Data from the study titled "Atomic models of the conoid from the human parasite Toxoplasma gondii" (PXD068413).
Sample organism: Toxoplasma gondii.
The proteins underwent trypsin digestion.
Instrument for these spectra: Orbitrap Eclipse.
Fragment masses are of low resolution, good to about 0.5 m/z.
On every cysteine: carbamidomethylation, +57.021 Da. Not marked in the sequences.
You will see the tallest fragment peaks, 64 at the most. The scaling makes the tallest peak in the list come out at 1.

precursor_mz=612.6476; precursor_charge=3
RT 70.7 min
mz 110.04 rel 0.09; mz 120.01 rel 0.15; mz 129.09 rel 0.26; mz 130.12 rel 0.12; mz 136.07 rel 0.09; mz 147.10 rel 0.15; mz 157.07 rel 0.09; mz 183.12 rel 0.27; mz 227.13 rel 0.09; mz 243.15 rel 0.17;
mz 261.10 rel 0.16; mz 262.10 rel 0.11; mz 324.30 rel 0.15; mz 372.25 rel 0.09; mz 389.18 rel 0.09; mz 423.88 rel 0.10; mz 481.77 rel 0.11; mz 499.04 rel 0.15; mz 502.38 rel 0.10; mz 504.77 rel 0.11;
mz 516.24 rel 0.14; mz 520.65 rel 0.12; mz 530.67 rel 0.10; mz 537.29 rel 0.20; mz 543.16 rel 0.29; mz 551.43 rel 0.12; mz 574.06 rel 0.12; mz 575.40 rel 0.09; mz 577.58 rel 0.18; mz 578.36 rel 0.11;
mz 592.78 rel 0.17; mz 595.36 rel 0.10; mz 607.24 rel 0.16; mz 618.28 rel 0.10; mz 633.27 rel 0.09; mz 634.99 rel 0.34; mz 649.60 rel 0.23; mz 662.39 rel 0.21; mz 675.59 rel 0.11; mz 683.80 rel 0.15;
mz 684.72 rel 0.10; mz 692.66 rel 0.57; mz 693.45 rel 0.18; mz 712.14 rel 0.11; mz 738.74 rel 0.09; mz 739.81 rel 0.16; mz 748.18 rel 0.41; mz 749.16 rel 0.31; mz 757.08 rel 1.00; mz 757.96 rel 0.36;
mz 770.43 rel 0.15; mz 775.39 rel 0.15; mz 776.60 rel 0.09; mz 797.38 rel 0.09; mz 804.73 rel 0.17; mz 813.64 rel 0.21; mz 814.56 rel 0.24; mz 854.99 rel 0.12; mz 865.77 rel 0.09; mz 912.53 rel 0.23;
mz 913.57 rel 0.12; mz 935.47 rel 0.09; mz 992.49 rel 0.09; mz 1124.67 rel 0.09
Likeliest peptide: [-17.0265]-QVLEDDLKHLCIQNK (99%)
Formula: C79H130N22O26S
Precursor error: -2.0 ppm
Bonds covered: 12 of 14
Protein: Uncharacterized protein (TGME49_227000, S8F125)
Protein positions: 777-791
Taxon: Toxoplasma gondii
Neutral mass: 1834.921 Da
Order not fixed by the main ion series: Q1-V2, L7-K8
Annotation: 757.08 = y12²⁺, 692.66 = y11²⁺, 748.18 = y12-H2O²⁺, 634.99 = y10²⁺, 183.12 = a2, 129.09 = y1-H2O, 912.53 = y7, 813.64 = y13²⁺, 662.39 = y5, 577.58 = y9²⁺, 243.15 = y2-H2O, 261.10 = y2, 147.10 = y1, 324.30 = b3, 775.39 = y6, 913.57 = y7 isotope, 502.38 = y4, 423.88 = y10³⁺, 372.25 = y3-NH3, 110.04 = imm(H), 389.18 = y3